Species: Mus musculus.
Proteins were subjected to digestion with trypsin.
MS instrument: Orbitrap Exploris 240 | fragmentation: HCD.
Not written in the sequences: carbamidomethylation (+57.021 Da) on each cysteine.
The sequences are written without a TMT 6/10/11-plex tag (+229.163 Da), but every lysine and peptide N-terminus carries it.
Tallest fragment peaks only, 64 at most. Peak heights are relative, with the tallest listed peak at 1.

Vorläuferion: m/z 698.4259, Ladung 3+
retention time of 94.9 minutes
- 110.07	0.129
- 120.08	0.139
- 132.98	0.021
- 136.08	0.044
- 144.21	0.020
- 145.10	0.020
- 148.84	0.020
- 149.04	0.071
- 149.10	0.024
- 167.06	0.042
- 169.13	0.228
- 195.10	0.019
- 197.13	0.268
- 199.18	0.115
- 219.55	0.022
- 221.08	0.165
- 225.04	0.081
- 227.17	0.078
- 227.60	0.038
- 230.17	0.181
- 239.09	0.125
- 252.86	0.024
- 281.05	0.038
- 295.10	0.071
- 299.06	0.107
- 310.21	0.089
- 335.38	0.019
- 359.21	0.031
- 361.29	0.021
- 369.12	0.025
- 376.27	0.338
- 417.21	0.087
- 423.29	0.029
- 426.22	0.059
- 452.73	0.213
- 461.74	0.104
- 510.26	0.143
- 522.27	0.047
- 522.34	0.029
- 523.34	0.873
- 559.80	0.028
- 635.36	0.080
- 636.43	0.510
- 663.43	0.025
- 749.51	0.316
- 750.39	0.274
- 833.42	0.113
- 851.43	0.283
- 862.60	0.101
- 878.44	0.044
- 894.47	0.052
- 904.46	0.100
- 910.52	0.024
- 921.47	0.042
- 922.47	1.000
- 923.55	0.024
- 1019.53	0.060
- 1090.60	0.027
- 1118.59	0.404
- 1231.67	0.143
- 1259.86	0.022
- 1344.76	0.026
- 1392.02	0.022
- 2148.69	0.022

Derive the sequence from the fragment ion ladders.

Precursor neutral mass is 2092.256 Da (m/z 698.4259, charge state 3+).

y series, C-terminal residue first, counted from water plus a proton (19.018):
y1 376.27: +357.25 = K(+229.16)
y2 523.34: +147.07 = F
y3 636.43: +113.09 = L/I
y4 749.51: +113.08 = L/I
y5 862.60: +113.09 = L/I
Last y -> MH+ (whole peptide): 1230.66 = a gap, left open

We read the b series from the N-terminus, starting from a proton (1.007):
b1 359.21: +358.20 = E with the terminal +229.16
b2 522.27: +163.06 = Y
b3 635.36: +113.09 = L/I
b4 750.39: +115.03 = D
b5 851.43: +101.04 = T
b6 922.47: +71.04 = A
b7 1019.53: +97.06 = P
b8 1118.59: +99.06 = V
b9 1231.67: +113.08 = L/I
b10 1344.76: +113.09 = L/I

The spectrum matches EYLDTAPVLILIFK, whose calculated mass is 2092.259 Da. These steps cannot tell L from I.

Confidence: 99%
Fragment annotation: y_1 (376.27); y_2 (523.34); y_3 (636.43); y_4 (749.51); y_5 (862.60); b_1 (359.21); b_2 (522.27); b_3 (635.36); b_4 (750.39); b_5 (851.43); b_6 (922.47); b_7 (1019.53); b_8 (1118.59); b_9 (1231.67); b_10 (1344.76); b_5-H2O (833.42); b_6-H2O (904.46); a_6 (894.47); a_8 (1090.60); internal-PV-CO (169.13); internal-PV (197.13); internal-LI-CO (199.18); internal-LI (227.17); internal-PVL (310.21); internal-PVLI (423.29); imm F (120.08); imm Y (136.08); cleaved tag (230.17)